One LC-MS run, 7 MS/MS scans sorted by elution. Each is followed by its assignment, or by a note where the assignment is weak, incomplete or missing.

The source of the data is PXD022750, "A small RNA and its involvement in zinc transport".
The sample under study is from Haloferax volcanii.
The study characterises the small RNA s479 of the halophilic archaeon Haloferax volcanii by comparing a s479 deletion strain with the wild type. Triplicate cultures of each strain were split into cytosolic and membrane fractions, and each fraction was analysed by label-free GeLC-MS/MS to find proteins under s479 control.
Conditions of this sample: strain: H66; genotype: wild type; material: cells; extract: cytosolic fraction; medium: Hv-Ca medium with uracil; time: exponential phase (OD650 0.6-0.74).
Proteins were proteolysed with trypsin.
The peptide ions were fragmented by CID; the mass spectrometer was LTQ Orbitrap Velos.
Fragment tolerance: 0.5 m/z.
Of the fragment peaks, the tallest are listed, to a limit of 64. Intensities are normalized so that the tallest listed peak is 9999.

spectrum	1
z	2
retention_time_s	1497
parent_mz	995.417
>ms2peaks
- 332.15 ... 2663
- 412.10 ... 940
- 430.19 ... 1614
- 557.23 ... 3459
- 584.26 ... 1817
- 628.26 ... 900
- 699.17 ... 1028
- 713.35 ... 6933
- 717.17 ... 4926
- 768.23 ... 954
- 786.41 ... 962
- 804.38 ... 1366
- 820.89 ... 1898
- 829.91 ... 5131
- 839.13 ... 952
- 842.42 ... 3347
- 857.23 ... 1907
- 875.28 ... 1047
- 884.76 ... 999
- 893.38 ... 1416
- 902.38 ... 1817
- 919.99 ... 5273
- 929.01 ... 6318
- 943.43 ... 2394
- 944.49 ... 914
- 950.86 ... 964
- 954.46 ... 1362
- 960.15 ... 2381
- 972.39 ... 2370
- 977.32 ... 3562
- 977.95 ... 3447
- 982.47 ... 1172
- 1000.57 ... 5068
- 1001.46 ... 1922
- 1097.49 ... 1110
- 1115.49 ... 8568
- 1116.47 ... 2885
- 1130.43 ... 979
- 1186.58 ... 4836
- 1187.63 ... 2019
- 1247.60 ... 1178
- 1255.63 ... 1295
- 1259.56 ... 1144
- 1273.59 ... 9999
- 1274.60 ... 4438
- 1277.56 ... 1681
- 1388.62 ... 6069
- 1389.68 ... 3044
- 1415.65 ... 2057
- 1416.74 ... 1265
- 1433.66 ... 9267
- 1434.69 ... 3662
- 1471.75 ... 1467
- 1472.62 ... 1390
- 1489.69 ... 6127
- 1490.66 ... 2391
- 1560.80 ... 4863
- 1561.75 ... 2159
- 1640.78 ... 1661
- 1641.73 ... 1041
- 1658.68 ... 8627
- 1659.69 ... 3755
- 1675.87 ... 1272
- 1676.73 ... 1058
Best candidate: AN[+0.9840]GADATDSADGTERPQPTD (fairly confident)
What each peak is: 332.15: y3+, 557.23: y5+, 713.35: y6+, 842.42: y7+, 943.43: y8+, 1000.57: y9+, 1115.49: y10+, 1186.58: y11+, 1273.59: y12+, 1388.62: y13+, 1489.69: y14+, 1560.80: y15+, 1675.87: y16+, 902.38: y18++, 960.15: y19++, 430.19: b5+, 717.17: b8+, 804.38: b9+, 875.28: b10+, 1277.56: b14+, 1433.66: b15+, 1658.68: b17+, 829.91: b17++, 929.01: b19++, 982.47: y9-H2O+, 1097.49: y10-H2O+, 1255.63: y12-H2O+, 628.26: y12-H2O++, 1471.75: y14-H2O+, 893.38: y18-H2O++, 412.10: b5-H2O+, 584.26: b7-H2O+, 786.41: b9-H2O+, 972.39: b11-H2O+, 1130.43: b13-H2O+, 1259.56: b14-H2O+, 1415.65: b15-H2O+, 1640.78: b17-H2O+, 944.49: y8+ 13C, 1001.46: y9+ 13C, 1116.47: y10+ 13C, 1187.63: y11+ 13C, 1274.60: y12+ 13C, 1389.68: y13+ 13C, 1416.74: b15-H2O+ 13C, 1434.69: b15+ 13C, 1490.66: y14+ 13C, 1561.75: y15+ 13C, 1659.69: b17+ 13C, 1676.73: y16+ 13C

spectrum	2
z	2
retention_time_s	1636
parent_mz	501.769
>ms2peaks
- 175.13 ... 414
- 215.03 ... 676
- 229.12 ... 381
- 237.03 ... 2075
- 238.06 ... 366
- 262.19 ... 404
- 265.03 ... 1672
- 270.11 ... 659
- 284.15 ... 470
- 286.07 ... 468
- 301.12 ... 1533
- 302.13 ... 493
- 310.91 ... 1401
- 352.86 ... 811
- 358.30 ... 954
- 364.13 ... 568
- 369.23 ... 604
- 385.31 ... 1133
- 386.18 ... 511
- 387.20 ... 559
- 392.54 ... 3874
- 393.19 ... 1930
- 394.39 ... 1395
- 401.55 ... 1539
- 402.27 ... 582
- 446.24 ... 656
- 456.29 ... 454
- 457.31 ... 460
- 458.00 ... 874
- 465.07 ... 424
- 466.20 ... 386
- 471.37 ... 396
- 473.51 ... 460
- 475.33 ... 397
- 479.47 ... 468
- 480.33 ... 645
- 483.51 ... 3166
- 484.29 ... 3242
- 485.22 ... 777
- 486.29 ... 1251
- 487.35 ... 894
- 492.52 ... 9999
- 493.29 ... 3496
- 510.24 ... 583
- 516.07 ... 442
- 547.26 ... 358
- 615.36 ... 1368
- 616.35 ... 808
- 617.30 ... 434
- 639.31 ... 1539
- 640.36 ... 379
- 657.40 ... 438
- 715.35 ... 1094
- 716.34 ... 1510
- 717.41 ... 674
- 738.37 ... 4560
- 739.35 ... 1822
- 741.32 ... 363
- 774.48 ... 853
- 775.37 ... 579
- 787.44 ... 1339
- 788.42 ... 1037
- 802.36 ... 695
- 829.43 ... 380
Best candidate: VDATETPLR picked at isotope +1 (confident)
What each peak is: 175.13: y1+, 385.31: y3+, 486.29: y4+, 615.36: y5+, 716.34: y6+, 787.44: y7+, 215.03: b2+, 286.07: b3+, 387.20: b4+, 617.30: b6+, 369.23: b4-H2O+, 492.52: prec-H2O++, 717.41: y6+ 13C

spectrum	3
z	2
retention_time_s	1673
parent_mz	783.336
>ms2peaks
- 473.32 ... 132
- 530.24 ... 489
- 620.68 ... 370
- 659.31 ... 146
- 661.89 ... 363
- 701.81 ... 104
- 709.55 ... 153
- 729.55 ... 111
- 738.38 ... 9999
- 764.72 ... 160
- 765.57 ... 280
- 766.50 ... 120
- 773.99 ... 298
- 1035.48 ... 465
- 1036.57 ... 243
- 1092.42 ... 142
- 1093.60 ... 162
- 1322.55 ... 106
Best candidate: IEAGEKDYEGPGGGGE picked at isotope +1 (fairly confident)
What each peak is: 530.24: y7+, 661.89: y14++, 1035.48: b9+, 1092.42: b10+, 773.99: prec-H2O++, 1036.57: b9+ 13C

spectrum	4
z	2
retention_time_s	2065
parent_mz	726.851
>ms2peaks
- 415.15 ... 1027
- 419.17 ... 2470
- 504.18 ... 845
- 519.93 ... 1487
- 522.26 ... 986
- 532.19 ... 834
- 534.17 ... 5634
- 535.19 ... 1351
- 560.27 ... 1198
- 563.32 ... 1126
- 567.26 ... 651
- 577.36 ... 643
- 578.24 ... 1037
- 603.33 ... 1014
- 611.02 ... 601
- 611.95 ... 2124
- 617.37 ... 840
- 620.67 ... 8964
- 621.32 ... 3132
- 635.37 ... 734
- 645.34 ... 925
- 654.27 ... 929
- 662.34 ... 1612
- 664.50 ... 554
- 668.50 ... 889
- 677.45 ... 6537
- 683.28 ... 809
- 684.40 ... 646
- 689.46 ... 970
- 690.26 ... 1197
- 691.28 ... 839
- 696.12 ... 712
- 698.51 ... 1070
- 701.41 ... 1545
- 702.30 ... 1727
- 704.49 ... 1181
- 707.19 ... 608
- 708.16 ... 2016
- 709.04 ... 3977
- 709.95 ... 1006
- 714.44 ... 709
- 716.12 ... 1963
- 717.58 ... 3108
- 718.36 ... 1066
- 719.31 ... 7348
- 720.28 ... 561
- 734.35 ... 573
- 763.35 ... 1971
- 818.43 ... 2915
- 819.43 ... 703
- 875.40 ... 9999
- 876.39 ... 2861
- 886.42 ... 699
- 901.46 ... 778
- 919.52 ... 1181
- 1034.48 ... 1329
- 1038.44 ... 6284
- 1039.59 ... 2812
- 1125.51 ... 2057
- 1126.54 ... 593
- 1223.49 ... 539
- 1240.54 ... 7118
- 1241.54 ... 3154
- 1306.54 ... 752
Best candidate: VLN[+0.9840]SYGVGQDGSQK (confident)
Species: Haloferax volcanii
What each peak is: 419.17: y4+, 534.17: y5+, 662.34: y6+, 719.31: y7+, 818.43: y8+, 875.40: y9+, 1038.44: y10+, 519.93: y10++, 1125.51: y11+, 563.32: y11++, 1240.54: y12+, 620.67: y12++, 677.45: y13++, 415.15: b4+, 578.24: b5+, 635.37: b6+, 734.35: b7+, 919.52: b9+, 1034.48: b10+, 1306.54: b13+, 645.34: y6-NH3+, 702.30: y7-NH3+, 1223.49: y12-NH3+, 560.27: b5-H2O+, 617.37: b6-H2O+, 901.46: b9-H2O+, 763.35: a8+, 717.58: prec-H2O++, 535.19: y5+ 13C, 720.28: y7+ 13C, 819.43: y8+ 13C, 876.39: y9+ 13C, 1039.59: y10+ 13C, 1126.54: y11+ 13C, 1241.54: y12+ 13C

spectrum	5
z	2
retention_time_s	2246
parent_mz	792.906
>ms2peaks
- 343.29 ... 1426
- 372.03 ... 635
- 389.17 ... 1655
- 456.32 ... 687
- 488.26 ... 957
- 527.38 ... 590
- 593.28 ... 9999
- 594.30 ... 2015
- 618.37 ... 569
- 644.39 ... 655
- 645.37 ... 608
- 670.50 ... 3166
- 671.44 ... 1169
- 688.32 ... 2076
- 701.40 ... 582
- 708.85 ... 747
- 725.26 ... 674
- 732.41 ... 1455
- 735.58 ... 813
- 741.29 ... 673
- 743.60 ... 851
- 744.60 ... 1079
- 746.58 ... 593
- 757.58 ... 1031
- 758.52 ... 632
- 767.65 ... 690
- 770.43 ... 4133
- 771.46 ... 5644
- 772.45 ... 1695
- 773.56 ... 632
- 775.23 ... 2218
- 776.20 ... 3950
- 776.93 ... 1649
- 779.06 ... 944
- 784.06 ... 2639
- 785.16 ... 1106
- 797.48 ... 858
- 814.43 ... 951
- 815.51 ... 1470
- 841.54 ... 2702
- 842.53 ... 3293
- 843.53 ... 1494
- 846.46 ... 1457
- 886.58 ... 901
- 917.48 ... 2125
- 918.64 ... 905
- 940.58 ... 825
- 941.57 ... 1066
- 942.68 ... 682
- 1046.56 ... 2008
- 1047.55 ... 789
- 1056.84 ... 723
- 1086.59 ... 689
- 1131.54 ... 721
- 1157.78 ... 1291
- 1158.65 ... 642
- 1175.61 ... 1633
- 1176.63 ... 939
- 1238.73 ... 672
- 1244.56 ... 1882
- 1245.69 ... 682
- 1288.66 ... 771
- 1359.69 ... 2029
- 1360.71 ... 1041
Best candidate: IGEQTDVAPVQVGDR picked at isotope +1 (tentative); alternatively IGEQTDVAPVQ[+0.9840]VGDR (doubtful)
What each peak is (first sequence): 770.43: y7+, 841.54: y8+, 940.58: y9+, 644.39: b6+, 743.60: b7+, 814.43: b8+, 725.26: b7-H2O+, 797.48: b8-NH3+

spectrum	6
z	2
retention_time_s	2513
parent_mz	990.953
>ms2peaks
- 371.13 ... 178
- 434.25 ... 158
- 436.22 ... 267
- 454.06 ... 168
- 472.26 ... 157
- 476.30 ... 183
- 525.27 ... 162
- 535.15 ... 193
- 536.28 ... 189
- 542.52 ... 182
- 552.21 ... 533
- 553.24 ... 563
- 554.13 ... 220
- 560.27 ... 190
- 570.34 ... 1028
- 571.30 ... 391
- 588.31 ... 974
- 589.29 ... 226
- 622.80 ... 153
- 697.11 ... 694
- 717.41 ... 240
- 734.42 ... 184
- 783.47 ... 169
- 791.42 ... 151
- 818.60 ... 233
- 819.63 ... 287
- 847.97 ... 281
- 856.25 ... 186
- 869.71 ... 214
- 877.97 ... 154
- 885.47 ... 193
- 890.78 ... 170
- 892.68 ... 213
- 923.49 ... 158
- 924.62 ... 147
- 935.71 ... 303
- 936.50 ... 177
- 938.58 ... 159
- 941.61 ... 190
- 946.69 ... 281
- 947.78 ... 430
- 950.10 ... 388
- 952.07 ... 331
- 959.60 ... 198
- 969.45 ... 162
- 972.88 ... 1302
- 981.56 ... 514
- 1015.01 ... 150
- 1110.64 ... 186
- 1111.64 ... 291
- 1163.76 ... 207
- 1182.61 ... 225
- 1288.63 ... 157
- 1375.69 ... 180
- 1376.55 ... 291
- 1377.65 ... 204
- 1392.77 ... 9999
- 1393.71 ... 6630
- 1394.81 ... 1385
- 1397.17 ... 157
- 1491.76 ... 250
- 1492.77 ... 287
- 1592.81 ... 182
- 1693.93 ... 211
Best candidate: NGDTTVPNAEYTLQEGDR picked at isotope +1 (leaning); alternatively NGDTTVPN[+0.9840]AEYTLQEGDR (doubtful)
What each peak is (first sequence): 717.41: y6+, 818.60: y7+, 1392.77: y12+, 697.11: y12++, 1491.76: y13+, 1693.93: y15+, 588.31: b6+, 1376.55: b13+, 1163.76: y10-H2O+, 570.34: b6-H2O+, 589.29: b6+ 13C, 1377.65: b13+ 13C, 1393.71: y12+ 13C, 1492.77: y13+ 13C

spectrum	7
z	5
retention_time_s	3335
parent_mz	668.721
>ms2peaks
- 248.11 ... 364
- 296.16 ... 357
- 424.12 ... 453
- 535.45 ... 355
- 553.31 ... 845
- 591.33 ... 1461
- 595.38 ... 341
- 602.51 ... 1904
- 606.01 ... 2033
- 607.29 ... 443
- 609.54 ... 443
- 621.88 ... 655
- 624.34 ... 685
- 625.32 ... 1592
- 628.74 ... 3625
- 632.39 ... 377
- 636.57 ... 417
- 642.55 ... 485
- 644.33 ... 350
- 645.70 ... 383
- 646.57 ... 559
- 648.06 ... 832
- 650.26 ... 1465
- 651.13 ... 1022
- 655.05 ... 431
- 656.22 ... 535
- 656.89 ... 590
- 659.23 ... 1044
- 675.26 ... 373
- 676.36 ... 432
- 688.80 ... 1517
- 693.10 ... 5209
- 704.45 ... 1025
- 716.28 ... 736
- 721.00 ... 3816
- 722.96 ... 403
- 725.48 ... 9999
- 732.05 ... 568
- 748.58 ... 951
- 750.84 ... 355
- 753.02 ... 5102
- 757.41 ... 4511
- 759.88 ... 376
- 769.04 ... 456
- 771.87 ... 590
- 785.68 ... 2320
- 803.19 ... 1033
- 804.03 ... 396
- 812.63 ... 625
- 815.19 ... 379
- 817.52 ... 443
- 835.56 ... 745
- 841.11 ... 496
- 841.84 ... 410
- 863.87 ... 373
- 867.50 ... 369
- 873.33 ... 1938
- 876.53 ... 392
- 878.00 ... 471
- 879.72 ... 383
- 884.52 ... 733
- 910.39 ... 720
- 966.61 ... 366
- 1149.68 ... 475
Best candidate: EALQEAGM[+15.9949]DKDTSQNVEHIHGTNILIDDTK picked at isotope +1 (tentative); alternatively EALQEAGM[+15.9949]DKDTSQNVEHIHGTN[+0.9840]ILIDDTK (doubtful); alternatively EALQEAGM[+15.9949]DKDTSQN[+0.9840]VEHIHGTNILIDDTK (doubtful)
Species: Haloferax volcanii
What each peak is (first sequence): 248.11: y2+, 591.33: y5+, 704.45: y6+, 817.52: y7+, 867.50: b16++, 553.31: b5-H2O+, 624.34: b6-H2O+, 625.32: b6-NH3+